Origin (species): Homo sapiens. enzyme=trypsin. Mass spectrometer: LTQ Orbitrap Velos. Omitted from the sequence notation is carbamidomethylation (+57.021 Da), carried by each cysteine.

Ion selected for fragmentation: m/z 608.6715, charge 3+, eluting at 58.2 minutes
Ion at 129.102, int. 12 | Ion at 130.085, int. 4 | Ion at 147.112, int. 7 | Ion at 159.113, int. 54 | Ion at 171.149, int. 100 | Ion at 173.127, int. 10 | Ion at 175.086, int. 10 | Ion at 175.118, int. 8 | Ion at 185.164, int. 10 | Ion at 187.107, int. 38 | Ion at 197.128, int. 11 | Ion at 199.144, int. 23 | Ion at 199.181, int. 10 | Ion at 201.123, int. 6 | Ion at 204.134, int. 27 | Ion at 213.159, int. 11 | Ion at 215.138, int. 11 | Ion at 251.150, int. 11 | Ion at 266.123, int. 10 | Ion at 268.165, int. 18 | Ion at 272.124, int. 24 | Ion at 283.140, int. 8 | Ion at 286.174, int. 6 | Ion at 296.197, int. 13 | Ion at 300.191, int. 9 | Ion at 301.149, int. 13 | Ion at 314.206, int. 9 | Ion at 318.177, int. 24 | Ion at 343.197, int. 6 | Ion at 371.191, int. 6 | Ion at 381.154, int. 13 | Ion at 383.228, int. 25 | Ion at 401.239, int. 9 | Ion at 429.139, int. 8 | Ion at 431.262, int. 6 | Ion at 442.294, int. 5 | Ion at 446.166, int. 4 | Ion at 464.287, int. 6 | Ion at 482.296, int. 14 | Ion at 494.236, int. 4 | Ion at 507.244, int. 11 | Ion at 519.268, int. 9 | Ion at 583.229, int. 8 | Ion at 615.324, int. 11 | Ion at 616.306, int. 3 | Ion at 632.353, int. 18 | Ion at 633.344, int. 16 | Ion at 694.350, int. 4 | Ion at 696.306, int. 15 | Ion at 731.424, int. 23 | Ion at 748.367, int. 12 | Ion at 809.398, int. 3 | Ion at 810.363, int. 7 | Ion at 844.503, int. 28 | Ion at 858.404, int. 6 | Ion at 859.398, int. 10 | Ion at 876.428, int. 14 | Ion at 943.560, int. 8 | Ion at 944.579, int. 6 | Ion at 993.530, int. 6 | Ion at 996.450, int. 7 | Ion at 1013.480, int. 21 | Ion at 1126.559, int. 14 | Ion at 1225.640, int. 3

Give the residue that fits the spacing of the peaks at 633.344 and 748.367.
The distance between the peaks is 115.023, which fits the residue mass of aspartate (D), 115.027.

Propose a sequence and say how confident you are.
* VVSVLTVLHQDW[Oxidation]LNGK (confidence 90%)

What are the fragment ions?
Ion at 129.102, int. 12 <y1-18> | Ion at 130.085, int. 4 <y1-17> | Ion at 147.112, int. 7 <y1> | Ion at 159.113, int. 54 <unassigned> | Ion at 171.149, int. 100 <a2> | Ion at 173.127, int. 10 <internal TV-28> | Ion at 175.086, int. 10 <unassigned> | Ion at 175.118, int. 8 <unassigned> | Ion at 185.164, int. 10 <internal VL-28> | Ion at 187.107, int. 38 <y2-17> | Ion at 197.128, int. 11 <internal LT-18> | Ion at 199.144, int. 23 <b2> | Ion at 199.181, int. 10 <unassigned> | Ion at 201.123, int. 6 <internal TV> | Ion at 204.134, int. 27 <y2> | Ion at 213.159, int. 11 <internal VL> | Ion at 215.138, int. 11 <internal LT> | Ion at 251.150, int. 11 <internal LH> | Ion at 266.123, int. 10 <internal HQ> | Ion at 268.165, int. 18 <b3-18> | Ion at 272.124, int. 24 <unassigned> | Ion at 283.140, int. 8 <unassigned> | Ion at 286.174, int. 6 <b3> | Ion at 296.197, int. 13 <internal VLT-18> | Ion at 300.191, int. 9 <internal SVL> | Ion at 301.149, int. 13 <y3-17> | Ion at 314.206, int. 9 <internal VLT> | Ion at 318.177, int. 24 <y3> | Ion at 343.197, int. 6 <unassigned> | Ion at 371.191, int. 6 <unassigned> | Ion at 381.154, int. 13 <internal HQD> | Ion at 383.228, int. 25 <unassigned> | Ion at 401.239, int. 9 <internal SVLT> | Ion at 429.139, int. 8 <unassigned> | Ion at 431.262, int. 6 <y4> | Ion at 442.294, int. 5 <unassigned> | Ion at 446.166, int. 4 <internal QDW[Oxidation]> | Ion at 464.287, int. 6 <unassigned> | Ion at 482.296, int. 14 <unassigned> | Ion at 494.236, int. 4 <internal LHQD> | Ion at 507.244, int. 11 <y8^2> | Ion at 519.268, int. 9 <unassigned> | Ion at 583.229, int. 8 <internal HQDW[Oxidation]> | Ion at 615.324, int. 11 <unassigned> | Ion at 616.306, int. 3 <y5-17> | Ion at 632.353, int. 18 <unassigned> | Ion at 633.344, int. 16 <y5> | Ion at 694.350, int. 4 <unassigned> | Ion at 696.306, int. 15 <unassigned> | Ion at 731.424, int. 23 <unassigned> | Ion at 748.367, int. 12 <y6> | Ion at 809.398, int. 3 <unassigned> | Ion at 810.363, int. 7 <unassigned> | Ion at 844.503, int. 28 <unassigned> | Ion at 858.404, int. 6 <y7-18> | Ion at 859.398, int. 10 <y7-17> | Ion at 876.428, int. 14 <y7> | Ion at 943.560, int. 8 <unassigned> | Ion at 944.579, int. 6 <unassigned> | Ion at 993.530, int. 6 <unassigned> | Ion at 996.450, int. 7 <y8-17> | Ion at 1013.480, int. 21 <y8> | Ion at 1126.559, int. 14 <y9> | Ion at 1225.640, int. 3 <y10>

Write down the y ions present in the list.
y1, y2, y3, y4, y5, y6, y7, y8, y9 and y10.